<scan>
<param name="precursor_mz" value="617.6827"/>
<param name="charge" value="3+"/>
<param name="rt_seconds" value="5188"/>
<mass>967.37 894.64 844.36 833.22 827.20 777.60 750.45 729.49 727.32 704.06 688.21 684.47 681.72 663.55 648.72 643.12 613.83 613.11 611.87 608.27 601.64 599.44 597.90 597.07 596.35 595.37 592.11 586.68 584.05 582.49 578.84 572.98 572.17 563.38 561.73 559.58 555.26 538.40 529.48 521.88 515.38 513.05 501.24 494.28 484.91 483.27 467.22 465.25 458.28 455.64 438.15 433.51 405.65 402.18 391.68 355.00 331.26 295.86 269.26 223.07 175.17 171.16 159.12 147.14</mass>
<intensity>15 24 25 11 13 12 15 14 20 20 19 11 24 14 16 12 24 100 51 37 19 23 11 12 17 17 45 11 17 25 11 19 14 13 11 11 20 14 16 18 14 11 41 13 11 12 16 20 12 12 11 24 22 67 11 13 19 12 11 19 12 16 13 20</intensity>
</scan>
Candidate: VPVIASGGVGGLDDLVAGVR
Assignment confidence: 99%
Lower-ranked matches: none
Mods: none
Mass error: +0.1 ppm
Bond coverage: 8 of 19
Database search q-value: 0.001
Neutral mass: 1850.026 Da
Ion assignments: 175.17 y1, 331.26 y3, 402.18 y4, 483.27 y5-H2O, 501.24 y5, 561.73 b13(2+), 596.35 y6-H2O or a7, 611.87 precursor-H2O(3+), 643.12 y14(2+), 729.49 y7, 844.36 y8, 894.64 b11

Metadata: The sample analysed here came from Methylorubrum extorquens PA1. Sample conditions: strain: PA1; material: bacterial cells; setting: in planta (Arabidopsis thaliana phyllosphere). Enzyme: trypsin. Acquisition details: instrument Orbitrap Fusion, fragmentation HCD. Low-resolution MS/MS; allow 0.5 m/z on fragment masses.